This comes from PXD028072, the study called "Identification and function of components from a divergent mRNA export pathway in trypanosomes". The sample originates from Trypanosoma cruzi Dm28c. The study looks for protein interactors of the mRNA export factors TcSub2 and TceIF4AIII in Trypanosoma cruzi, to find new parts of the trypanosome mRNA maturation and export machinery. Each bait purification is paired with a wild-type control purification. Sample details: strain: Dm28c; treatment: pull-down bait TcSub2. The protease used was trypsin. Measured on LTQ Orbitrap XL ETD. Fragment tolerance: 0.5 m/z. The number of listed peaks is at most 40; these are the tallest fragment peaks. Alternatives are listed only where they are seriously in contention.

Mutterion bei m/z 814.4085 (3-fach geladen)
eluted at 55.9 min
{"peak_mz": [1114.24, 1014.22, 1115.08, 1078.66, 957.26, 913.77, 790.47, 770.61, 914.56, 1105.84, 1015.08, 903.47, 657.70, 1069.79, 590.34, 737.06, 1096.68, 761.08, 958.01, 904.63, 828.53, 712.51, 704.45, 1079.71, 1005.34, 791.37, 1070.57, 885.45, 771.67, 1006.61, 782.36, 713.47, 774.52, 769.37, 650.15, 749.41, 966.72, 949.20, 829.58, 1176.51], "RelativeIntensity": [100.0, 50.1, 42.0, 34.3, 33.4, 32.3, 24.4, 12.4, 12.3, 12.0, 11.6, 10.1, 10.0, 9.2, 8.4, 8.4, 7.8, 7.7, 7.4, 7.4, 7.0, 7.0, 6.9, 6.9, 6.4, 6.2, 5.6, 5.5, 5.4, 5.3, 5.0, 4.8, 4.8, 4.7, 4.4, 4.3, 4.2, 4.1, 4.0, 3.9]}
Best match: TLAENSGLDVQHC(cam)LISLQEASR
Match confidence: 0.99
Calculated mass: 2440.2016 Da; Precursor mass error: +0.8 ppm; Matched intensity: 62%; Species: Trypanosoma cruzi; Precursor neutral mass: 2440.204 Da; Residues whose order the peaks leave open: T1-L2, G7-L8, D9-Q11, C13-L14, S16-L17, Q18-R22
Assignments: 590.34 y5, 790.47 y7 +SL, 903.47 y8 +I, 1176.51 y10 +C(cam)L, 657.70 y11++ +H, 828.53 y14++ +DVQ, 913.77 y16++ +GL, 957.26 y17++ +S, 1014.22 y18++ +N, 1078.66 y19++ +E, 1114.24 y20++ +A, 1069.79 y19-H2O++, 769.37 b8-NH3, 791.37 y7 isotope, 904.63 y8 isotope